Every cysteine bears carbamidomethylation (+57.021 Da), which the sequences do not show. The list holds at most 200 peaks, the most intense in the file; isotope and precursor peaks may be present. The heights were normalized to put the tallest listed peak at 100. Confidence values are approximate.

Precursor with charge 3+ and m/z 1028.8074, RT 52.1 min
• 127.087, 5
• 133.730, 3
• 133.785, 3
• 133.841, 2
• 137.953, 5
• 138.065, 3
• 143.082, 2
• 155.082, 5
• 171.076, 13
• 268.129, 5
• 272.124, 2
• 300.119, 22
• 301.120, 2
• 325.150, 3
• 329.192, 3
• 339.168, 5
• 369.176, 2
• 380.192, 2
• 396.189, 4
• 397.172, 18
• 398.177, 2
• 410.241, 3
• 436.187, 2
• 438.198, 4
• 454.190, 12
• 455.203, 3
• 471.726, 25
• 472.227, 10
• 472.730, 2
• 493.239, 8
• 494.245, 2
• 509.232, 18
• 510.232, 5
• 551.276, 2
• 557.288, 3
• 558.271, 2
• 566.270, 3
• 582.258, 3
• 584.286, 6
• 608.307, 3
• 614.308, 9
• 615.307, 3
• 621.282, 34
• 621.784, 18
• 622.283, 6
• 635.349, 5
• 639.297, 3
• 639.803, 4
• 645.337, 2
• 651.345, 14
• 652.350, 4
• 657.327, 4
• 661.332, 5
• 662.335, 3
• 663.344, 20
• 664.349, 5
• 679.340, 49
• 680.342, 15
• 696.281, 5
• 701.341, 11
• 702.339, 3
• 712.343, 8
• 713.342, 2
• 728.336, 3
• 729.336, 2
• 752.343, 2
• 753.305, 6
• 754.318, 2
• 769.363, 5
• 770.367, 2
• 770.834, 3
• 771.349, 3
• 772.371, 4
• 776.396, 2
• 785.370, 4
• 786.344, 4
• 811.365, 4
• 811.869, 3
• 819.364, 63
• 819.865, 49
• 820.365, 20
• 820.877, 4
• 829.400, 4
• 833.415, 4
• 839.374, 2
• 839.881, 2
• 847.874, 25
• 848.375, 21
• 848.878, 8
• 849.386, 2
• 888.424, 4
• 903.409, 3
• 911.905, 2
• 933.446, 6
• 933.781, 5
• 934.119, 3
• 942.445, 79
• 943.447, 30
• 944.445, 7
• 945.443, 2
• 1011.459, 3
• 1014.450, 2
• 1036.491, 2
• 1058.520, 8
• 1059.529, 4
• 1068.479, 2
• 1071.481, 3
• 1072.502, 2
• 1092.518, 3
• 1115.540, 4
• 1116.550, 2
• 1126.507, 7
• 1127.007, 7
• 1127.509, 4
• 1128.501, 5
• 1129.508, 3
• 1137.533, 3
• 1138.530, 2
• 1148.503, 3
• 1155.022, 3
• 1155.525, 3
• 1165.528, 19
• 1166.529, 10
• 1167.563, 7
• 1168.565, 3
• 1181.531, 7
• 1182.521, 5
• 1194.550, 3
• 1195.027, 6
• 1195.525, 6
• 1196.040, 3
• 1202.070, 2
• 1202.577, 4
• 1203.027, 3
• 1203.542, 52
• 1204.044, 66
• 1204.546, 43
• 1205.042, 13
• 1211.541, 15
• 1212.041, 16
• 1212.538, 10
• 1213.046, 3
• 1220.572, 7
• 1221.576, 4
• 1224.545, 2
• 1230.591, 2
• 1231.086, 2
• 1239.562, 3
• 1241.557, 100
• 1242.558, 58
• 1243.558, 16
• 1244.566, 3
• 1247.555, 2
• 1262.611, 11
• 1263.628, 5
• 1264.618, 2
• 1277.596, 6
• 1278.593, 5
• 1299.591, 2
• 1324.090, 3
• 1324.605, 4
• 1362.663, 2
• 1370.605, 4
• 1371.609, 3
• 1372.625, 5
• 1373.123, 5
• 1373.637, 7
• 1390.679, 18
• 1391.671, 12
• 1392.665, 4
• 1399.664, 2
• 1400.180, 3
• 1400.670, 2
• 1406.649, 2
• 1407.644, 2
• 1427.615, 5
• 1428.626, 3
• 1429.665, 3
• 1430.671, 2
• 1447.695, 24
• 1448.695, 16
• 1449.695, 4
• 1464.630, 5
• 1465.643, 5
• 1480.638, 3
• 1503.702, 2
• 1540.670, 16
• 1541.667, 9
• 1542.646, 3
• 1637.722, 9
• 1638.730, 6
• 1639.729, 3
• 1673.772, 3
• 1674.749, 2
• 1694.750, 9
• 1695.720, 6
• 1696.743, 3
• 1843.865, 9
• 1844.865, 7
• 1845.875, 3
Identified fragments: 329.192 is y3, 557.288 is y5, 614.308 is y6, 701.341 is y7, 772.371 is y8, 829.400 is y9, 942.445 is y10, 471.726 is y10 2+, 1071.481 is y11, 1128.501 is y12, 1241.557 is y13, 621.282 is y13 2+, 1370.605 is y14, 1427.615 is y15, 1540.670 is y16, 770.834 is y16 2+, 1637.722 is y17, 819.364 is y17 2+, 1694.750 is y18, 847.874 is y18 2+, 911.905 is y19 2+, 1126.507 is y23 2+, 1155.022 is y24 2+, 1203.542 is y25 2+, 1324.090 is y28 2+, 1372.625 is y29 2+, 551.276 is b6, 608.307 is b7, 679.340 is b8, 776.396 is b9, 833.415 is b10, 1058.520 is b12, 1115.540 is b13, 1262.611 is b14, 1390.679 is b15, 1447.695 is b16, 1843.865 is b20, 1224.545 is y13-NH3, 839.374 is y18-NH3 2+, 1194.550 is y25-H2O 2+, 1195.027 is y25-NH3 2+, 661.332 is b8-H2O, 1429.665 is b16-H2O, 651.345 is a8, 127.087 is int. GP-CO, 143.082 is int. P[Oxidation]G-CO, 155.082 is int. GP, 171.076 is int. P[Oxidation]G, 268.129 is int. P[Oxidation]GP, 300.119 is int. P[Oxidation]GE, 325.150 is int. GPP[Oxidation]G, 339.168 is int. PP[Oxidation]GA, 380.192 is int. PGPQ, 396.189 is int. QGPP[Oxidation], 397.172 is int. PP[Oxidation]GE, 438.198 is int. P[Oxidation]GPP[Oxidation]G, 493.239 is int. PP[Oxidation]GAPG, 509.232 is int. P[Oxidation]GPP[Oxidation]GA, 558.271 is int. PQGFQ, 584.286 is int. PGPQGF, 301.120 is int. P[Oxidation]GE M+1, 398.177 is int. PP[Oxidation]GE M+1, 472.227 is y10 2+ M+1, 472.730 is y10 2+ M+2, 494.245 is int. PP[Oxidation]GAPG M+1, 510.232 is int. P[Oxidation]GPP[Oxidation]GA M+1, 615.307 is y6 M+1, 621.784 is y13 2+ M+1, 622.283 is y13 2+ M+2, 652.350 is a8 M+1, 662.335 is b8-H2O M+1, 680.342 is b8 M+1, 702.339 is y7 M+1, 819.865 is y17 2+ M+1, 820.365 is y17 2+ M+2, 839.881 is y18-NH3 2+ M+1, 848.375 is y18 2+ M+1, 848.878 is y18 2+ M+2, 849.386 is y18 2+ M+3, 943.447 is y10 M+1, 944.445 is y10 M+2, 945.443 is y10 M+3, 1059.529 is b12 M+1, 1116.550 is b13 M+1, 1127.007 is y23 2+ M+1, 1127.509 is y23 2+ M+2, 1129.508 is y12 M+1, 1155.525 is y24 2+ M+1, 1195.525 is y25-NH3 2+ M+1, 1204.044 is y25 2+ M+1, 1204.546 is y25 2+ M+2, 1205.042 is y25 2+ M+3, 1242.558 is y13 M+1, 1243.558 is y13 M+2, 1244.566 is y13 M+3, 1371.609 is y14 M+1, 1373.123 is y29 2+ M+1, 1391.671 is b15 M+1, 1392.665 is b15 M+2, 1428.626 is y15 M+1, 1430.671 is b16-H2O M+1, 1448.695 is b16 M+1, 1449.695 is b16 M+2, 1541.667 is y16 M+1, 1638.730 is y17 M+1, 1639.729 is y17 M+2, 1844.865 is b20 M+1, 1845.875 is b20 M+2
Ranking:
* GLP[Oxidation]GPP[Oxidation]GAPGPQGFQGPP[Oxidation]GEP[Oxidation]GEP[Oxidation]GASGPMGPR - 65%
* another sequence or form - 35%
Measured neutral mass: 3083.400 Da

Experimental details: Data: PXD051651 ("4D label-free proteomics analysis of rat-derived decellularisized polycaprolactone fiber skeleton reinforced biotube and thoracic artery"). The sample material stems from Rattus norvegicus. Experimental condition: material: decellularized polycaprolactone fiber reinforced biotube. The digest was prepared with trypsin. Data were collected with HCD fragmentation on Orbitrap Fusion.